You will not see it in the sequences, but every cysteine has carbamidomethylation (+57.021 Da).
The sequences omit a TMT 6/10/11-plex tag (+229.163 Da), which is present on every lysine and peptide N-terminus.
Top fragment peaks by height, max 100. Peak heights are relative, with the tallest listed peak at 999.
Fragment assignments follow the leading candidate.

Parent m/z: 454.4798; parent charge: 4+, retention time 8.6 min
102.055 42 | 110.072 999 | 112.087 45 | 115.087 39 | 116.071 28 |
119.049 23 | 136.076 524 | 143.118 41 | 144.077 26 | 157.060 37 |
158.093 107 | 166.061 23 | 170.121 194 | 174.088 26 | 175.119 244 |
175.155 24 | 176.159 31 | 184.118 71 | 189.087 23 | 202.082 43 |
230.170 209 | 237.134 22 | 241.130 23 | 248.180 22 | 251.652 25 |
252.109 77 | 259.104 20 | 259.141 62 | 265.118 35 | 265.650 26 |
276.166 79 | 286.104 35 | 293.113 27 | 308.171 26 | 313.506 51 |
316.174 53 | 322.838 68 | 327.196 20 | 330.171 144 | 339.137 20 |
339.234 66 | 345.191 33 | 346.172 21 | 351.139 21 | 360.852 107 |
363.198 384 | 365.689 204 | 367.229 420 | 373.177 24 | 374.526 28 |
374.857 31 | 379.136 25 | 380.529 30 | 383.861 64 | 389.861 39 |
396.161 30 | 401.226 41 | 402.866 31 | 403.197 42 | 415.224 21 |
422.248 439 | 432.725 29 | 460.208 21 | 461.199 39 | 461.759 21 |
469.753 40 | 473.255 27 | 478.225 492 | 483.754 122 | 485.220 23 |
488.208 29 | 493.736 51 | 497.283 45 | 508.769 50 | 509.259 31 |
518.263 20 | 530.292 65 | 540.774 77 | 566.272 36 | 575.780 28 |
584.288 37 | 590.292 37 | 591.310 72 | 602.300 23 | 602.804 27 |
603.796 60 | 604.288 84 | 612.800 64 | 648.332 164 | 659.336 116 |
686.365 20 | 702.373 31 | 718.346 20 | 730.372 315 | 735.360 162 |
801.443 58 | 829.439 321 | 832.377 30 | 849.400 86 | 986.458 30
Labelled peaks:
immonium E: 102.06
immonium H: 110.07
immonium R-17: 112.09
immonium Y: 136.08
y(1)-17: 158.09
internal-NS-28: 174.09
y(1): 175.12
b(1)^2: 184.12
internal-ST: 189.09
internal-NS: 202.08
tag ion: 230.17
internal-VH: 237.13
internal-HN: 252.11
internal-NSG: 259.10
y(2)-17: 259.14
internal-YE-28: 265.12
b(2)^2: 265.65
y(2): 276.17
internal-YE: 293.11
internal-AVH: 308.17
b(6)^3: 322.84
b(3)^2: 330.17
a(1): 339.23
y(3)-18: 345.19
y(3)-17: 346.17
b(7)^3: 360.85
y(3): 363.20
b(4)^2: 365.69
b(1): 367.23
b(8)^3: 389.86
internal-HNSG: 396.16
b(5)^2: 415.22
y(4)-17: 461.20
y(4): 478.23
b(6)^2: 483.75
y(9)-17^2: 485.22
y(9)^2: 493.74
b(2): 530.29
b(7)^2: 540.77
b(8)-17^2: 575.78
b(8)^2: 584.29
y(5): 591.31
b(9)-18^2: 603.80
b(9)-17^2: 604.29
b(9)^2: 612.80
y(6): 648.33
b(3): 659.34
a(4): 702.37
b(4): 730.37
y(7): 735.36
a(5): 801.44
b(5): 829.44
y(8)-17: 832.38
y(8): 849.40
y(9): 986.46
Call: HYEAVHNSGIDSTR
ID confidence: 0.99
Modifications: only the fixed ones
Monoisotopic mass: 1813.8910 Da
Precursor mass error: -0.5 ppm
Species: Gallus gallus
Order not shown by the fragments: none

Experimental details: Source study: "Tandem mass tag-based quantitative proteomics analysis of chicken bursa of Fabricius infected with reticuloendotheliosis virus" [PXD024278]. The sample comes from Gallus gallus. Sample conditions: strain: specific-pathogen-free chicken; material: bursa of Fabricius; fraction: 5. Digested with trypsin. These are HCD spectra acquired on Q Exactive Plus.